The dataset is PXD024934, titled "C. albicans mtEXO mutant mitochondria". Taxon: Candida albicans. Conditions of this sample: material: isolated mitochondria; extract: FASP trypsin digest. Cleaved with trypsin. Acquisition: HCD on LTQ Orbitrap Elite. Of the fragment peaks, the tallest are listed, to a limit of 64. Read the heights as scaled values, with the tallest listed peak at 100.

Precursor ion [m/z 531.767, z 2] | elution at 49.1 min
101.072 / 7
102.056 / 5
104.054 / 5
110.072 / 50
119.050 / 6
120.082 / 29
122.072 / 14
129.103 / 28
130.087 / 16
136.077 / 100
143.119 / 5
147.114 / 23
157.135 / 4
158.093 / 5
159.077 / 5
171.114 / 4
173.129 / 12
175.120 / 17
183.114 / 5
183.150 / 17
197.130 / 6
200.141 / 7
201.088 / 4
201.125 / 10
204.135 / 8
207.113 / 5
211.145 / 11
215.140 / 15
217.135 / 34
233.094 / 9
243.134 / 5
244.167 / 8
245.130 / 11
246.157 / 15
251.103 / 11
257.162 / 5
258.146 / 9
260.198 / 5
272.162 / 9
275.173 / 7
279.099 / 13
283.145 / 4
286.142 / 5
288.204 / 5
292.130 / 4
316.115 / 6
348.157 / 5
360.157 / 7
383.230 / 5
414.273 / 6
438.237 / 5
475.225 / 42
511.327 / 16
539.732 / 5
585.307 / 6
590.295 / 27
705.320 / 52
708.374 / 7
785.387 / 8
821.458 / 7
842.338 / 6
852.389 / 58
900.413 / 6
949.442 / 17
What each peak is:
175.120 y1 +R
246.157 y2 +A
590.295 y5 +SQE
705.320 y6 +D
852.389 y7 +F
949.442 y8 +P
475.225 y8²⁺
211.145 b2 +LP
158.093 y1-NH3
183.150 a2
360.157 int. PFD
101.072 imm Q
102.056 imm E
120.082 imm F
Best hit: LPFDSQEAR [0.99]
Modified residues: none
Formula: C46H71N13O16
Matched intensity: 35%
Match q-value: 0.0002
Protein: Ribonucleoside-diphosphate reductase (RNR1, Q5A0N3)
Protein positions: 520-528
Neutral mass: 1061.519 Da
Residues the ladder does not order: S5-E7